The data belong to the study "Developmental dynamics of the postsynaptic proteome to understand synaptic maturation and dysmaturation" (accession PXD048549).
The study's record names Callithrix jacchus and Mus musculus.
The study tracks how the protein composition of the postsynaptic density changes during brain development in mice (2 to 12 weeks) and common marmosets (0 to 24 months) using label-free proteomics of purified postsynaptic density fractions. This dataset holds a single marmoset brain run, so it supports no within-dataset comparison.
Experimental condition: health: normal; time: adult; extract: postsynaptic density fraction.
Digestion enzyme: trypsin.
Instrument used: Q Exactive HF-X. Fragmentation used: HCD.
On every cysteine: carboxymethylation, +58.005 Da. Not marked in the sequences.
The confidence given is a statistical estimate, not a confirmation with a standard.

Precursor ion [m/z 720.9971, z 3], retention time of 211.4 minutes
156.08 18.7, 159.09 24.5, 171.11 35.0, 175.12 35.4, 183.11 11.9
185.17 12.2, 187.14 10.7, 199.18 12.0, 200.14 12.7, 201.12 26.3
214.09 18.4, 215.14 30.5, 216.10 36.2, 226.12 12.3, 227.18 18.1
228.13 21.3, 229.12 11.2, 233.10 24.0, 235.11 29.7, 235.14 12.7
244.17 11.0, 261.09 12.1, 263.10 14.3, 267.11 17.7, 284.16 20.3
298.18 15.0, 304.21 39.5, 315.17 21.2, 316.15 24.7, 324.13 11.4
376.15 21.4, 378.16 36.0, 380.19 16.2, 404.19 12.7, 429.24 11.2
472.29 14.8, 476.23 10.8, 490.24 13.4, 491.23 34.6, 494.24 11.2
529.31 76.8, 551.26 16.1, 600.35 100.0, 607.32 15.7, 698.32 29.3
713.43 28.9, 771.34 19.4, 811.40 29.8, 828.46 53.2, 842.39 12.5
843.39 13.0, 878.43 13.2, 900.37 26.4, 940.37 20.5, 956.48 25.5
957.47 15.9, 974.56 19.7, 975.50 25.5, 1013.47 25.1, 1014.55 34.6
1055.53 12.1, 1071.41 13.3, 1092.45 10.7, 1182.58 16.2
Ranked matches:
1. EHINLGCDMDFDIAGPSIR - 99%
Mods: only the fixed ones | Molecular formula: C91H141N25O32S2 | Calculated mass: 2159.9616 Da | Precursor mass error: +3.6 ppm | From protein: Non-selective voltage-gated ion channel VDAC1 (VDAC1, A0A8I3W4L6) | Position in protein: 169-187 | Order not shown by the fragments: E1-H2, G6-D8, D10-F11, P16-I18
Peaks accounted for: 600.35 = y_6, 529.31 = y_5, 828.46 = y_8, 175.12 = y_1, 713.43 = y_7, 228.13 = y_4-17^2, 940.37 = b_8, 267.11 = b_2, 380.19 = b_3, 607.32 = b_5, 298.18 = internal-PSI, 472.29 = y_4, 1071.41 = b_9, 226.12 = internal-AGP, 494.24 = b_4, 476.23 = b_4-18